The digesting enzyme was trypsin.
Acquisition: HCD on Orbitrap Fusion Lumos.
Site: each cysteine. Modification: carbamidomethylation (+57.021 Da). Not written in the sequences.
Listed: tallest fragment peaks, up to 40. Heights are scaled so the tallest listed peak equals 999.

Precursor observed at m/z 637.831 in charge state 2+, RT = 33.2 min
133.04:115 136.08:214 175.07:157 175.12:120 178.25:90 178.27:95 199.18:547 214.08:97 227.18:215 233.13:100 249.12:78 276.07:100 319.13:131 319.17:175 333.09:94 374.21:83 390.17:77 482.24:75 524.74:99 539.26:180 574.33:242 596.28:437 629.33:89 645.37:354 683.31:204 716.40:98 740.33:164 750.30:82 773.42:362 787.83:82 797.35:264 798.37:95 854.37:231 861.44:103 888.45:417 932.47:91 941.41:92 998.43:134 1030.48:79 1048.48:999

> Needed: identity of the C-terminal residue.
Residue: arginine (R).

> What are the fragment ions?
{"imm. C(cam)": 133.04, "y1": 175.12, "a2": 199.18, "b2": 227.18, "CD internal": 276.07, "CDG internal": 333.09, "y3": 374.21, "y10^2+": 524.74, "y5": 574.33, "y6": 645.37, "y7": 716.40, "y8": 773.42, "y9": 888.45, "y10": 1048.48}

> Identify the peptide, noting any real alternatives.
IICDGAASIQAR
Confidence in the match: secure
Competing matches: none

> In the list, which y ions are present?
y1, y3, y5, y6, y7, y8, y9 and y10.